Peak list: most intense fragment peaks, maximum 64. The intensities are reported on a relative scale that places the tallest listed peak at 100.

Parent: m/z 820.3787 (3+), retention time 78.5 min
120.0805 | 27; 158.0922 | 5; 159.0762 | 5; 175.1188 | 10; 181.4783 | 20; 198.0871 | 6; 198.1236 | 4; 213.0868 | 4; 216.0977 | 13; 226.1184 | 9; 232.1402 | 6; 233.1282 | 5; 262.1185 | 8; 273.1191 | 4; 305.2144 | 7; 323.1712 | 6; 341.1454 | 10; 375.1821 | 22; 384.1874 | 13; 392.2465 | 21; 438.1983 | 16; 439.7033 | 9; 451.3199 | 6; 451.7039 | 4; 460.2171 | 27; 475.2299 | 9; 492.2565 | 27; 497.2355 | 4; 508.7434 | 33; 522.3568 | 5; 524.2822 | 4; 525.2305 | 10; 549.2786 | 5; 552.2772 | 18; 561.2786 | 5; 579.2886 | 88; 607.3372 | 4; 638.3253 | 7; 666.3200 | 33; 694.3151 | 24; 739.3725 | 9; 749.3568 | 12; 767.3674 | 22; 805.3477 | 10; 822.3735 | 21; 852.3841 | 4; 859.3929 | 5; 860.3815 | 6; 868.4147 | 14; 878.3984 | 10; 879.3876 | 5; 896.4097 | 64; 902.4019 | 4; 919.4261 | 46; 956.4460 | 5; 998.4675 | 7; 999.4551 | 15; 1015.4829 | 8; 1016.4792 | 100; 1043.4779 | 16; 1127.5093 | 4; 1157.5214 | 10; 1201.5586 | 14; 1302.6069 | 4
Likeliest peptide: (tmtpro)-SC(cam)NTEFNTGQPPQDSPYGR (prob. 0.99)
Chemical formula: C97[13C]7H156N28[15N]2O37S | Cleavages seen: 16 of 18 | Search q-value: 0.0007 | Observed mass: 2458.114 Da | Order not shown by the fragments: G9-Q10, P16-Y17
Peak annotations:
120.0805 | 27 imm F; 158.0922 | 5 y1-NH3; 159.0762 | 5 int TG; 175.1188 | 10 y1; 181.4783 | 20 unassigned; 198.0871 | 6 int NT-H2O; 198.1236 | 4 int QP-CO; 213.0868 | 4 unassigned; 216.0977 | 13 int NT; 226.1184 | 9 int QP; 232.1402 | 6 y2; 233.1282 | 5 unassigned; 262.1185 | 8 int FN; 273.1191 | 4 int NTG; 305.2144 | 7 whole tag; 323.1712 | 6 int QPP; 341.1454 | 10 int PQD; 375.1821 | 22 unassigned; 384.1874 | 13 int TGQP; 392.2465 | 21 b1; 438.1983 | 16 int PPQD; 439.7033 | 9 unassigned; 451.3199 | 6 unassigned; 451.7039 | 4 y8-NH3 2+; 460.2171 | 27 y8 2+; 475.2299 | 9 y4-NH3; 492.2565 | 27 y4; 497.2355 | 4 unassigned; 508.7434 | 33 y9 2+; 522.3568 | 5 unassigned; 524.2822 | 4 a2; 525.2305 | 10 int PPQDS; 549.2786 | 5 unassigned; 552.2772 | 18 b2; 561.2786 | 5 y5-H2O; 579.2886 | 88 y5; 607.3372 | 4 unassigned; 638.3253 | 7 a3; 666.3200 | 33 b3; 694.3151 | 24 y6; 739.3725 | 9 a4; 749.3568 | 12 b4-H2O; 767.3674 | 22 b4; 805.3477 | 10 y7-NH3; 822.3735 | 21 y7; 852.3841 | 4 unassigned; 859.3929 | 5 unassigned; 860.3815 | 6 unassigned; 868.4147 | 14 a5; 878.3984 | 10 b5-H2O; 879.3876 | 5 b5-NH3; 896.4097 | 64 b5; 902.4019 | 4 y8-NH3; 919.4261 | 46 y8; 956.4460 | 5 unassigned; 998.4675 | 7 y9-H2O; 999.4551 | 15 y9-NH3; 1015.4829 | 8 a6; 1016.4792 | 100 y9; 1043.4779 | 16 b6; 1127.5093 | 4 y10-NH3; 1157.5214 | 10 b7; 1201.5586 | 14 y11; 1302.6069 | 4 y12

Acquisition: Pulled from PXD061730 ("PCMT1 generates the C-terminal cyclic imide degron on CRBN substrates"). The study covers Homo sapiens and Mus musculus. Sample conditions: run type: fraction series; material: hippocampus; tmt channels: wild type and Crbn knockout mice (4 each); fraction: 14. Protease used: trypsin. Note that the data were acquired on Orbitrap Eclipse with HCD fragmentation.